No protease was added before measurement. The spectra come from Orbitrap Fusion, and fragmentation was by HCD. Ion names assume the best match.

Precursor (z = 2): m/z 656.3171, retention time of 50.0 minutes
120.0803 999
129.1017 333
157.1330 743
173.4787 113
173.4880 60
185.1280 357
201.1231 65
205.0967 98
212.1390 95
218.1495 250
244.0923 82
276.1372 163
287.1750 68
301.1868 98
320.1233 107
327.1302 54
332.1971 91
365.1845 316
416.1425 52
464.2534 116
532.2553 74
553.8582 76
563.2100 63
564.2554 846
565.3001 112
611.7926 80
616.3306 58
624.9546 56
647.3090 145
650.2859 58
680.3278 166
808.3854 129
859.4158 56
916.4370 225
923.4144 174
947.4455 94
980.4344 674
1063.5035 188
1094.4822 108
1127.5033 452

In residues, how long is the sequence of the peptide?
The peptide has 12 residues.

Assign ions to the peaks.
120.0803 (F immonium), 564.2554 (y10++), 157.1330 (a2), 980.4344 (y9), 1127.5033 (y10), 185.1280 (b2), 365.1845 (y3), 218.1495 (y2), 916.4370 (y9-CH4SO), 1063.5035 (y10-CH4SO), 923.4144 (y8), 680.3278 (y6), 276.1372 (int. M[Oxidation]K), 647.3090 (parent-H2O++), 808.3854 (y7), 464.2534 (y4), 565.3001 (y5), 1094.4822 (b10), 320.1233 (int. FGD), 205.0967 (int. FG), 301.1868 (y3-CH4SO), 947.4455 (b9), 332.1971 (b3), 244.0923 (int. DQ), 611.7926 (b11++), 532.2553 (y10-CH4SO++), 201.1231 (y2-NH3), 616.3306 (y6-CH4SO), 859.4158 (y8-CH4SO), 416.1425 (int. GDQD)

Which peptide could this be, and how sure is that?
ALFGDQDTVM[Oxidation]KA 0.99

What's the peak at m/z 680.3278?
The peak at m/z 680.3278 belongs to y6, i.e. the last 6 residues (DTVMKA), charge 1+.

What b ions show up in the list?
b2, b3, b9, b10 and b11.